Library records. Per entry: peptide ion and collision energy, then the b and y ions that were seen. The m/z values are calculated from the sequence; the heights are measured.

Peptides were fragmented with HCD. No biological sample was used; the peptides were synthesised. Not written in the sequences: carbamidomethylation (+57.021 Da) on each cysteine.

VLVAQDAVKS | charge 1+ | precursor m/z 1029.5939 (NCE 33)
213.160 999 b2
234.145 330 y2
312.228 659 b3
333.213 70 y3
383.265 360 b4
404.250 150 y4
511.324 100 b5
519.277 180 y5
626.351 330 b6
647.336 110 y6
697.388 340 b7
718.373 240 y7
796.456 70 b8
817.441 80 y8
930.525 20 y9

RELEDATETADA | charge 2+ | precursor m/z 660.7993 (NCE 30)
205.082 699 y2
276.119 120 y3
377.167 80 y4
408.198 190 b7 2+
523.243 210 b9 2+
528.278 310 b4
643.305 480 b5
714.342 579 b6
815.389 509 b7
944.432 999 b8
1045.480 480 b9
1116.517 380 b10

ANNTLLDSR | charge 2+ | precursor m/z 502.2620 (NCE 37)
175.119 70 y1
186.087 200 b2
262.151 999 y2
300.130 30 b3
377.178 190 y3
401.178 10 b4
490.262 340 y4
603.346 300 y5
704.394 180 y6
818.437 200 y7

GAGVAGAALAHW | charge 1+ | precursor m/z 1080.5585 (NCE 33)
129.066 10 b2
186.087 40 b3
205.097 40 y1
285.156 70 b4
342.156 999 y2
356.193 100 b5
413.193 310 y3
484.251 130 b7
526.277 150 y4
555.289 210 b8
597.314 170 y5
668.373 190 b9
725.373 100 y7
739.410 90 b10
796.410 70 y8
876.469 200 b11
952.500 40 y10

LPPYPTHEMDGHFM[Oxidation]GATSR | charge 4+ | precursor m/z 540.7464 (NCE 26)
211.144 166 b2
393.184 24 y7 2+
490.224 107 y9 2+
491.257 36 y5
497.875 36 y13 3+
531.558 12 y14 3+
547.738 12 y10 2+
563.908 416 y15 3+
613.258 36 y11 2+
618.263 107 y16 3+
638.293 24 y6
650.614 999 y17 3+
677.779 48 y12 2+
682.965 190 y18 3+
746.309 36 y13 2+
785.361 24 y7
796.833 24 y14 2+
845.359 297 y15 2+
926.891 12 y16 2+

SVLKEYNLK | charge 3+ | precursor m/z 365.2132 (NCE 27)
147.113 290 y1
187.108 220 b2
260.197 120 y2
374.240 80 y3
397.724 569 y6 2+
454.266 769 y7 2+
503.800 70 y8 2+
537.303 220 y4
666.346 999 y5
794.441 420 y6

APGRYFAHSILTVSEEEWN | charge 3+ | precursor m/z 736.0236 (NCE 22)
133.061 180 y1
319.140 190 y2
448.183 20 y3
550.785 20 b10 2+
607.327 40 b11 2+
657.851 30 b12 2+
692.352 70 b6
707.385 70 b13 2+
750.902 40 b14 2+
793.300 20 y6
815.423 80 b15 2+
879.944 180 b16 2+
944.465 999 b17 2+
1037.505 230 b18 2+

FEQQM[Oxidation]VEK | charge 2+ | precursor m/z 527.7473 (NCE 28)
147.113 170 y1
276.155 140 y2
277.118 549 b2
375.224 100 y3
389.692 150 y6 2+
405.177 90 b3
454.213 60 y7 2+
522.259 150 y4
533.235 30 b4
650.318 310 y5
680.271 50 b5
778.376 999 y6
907.419 380 y7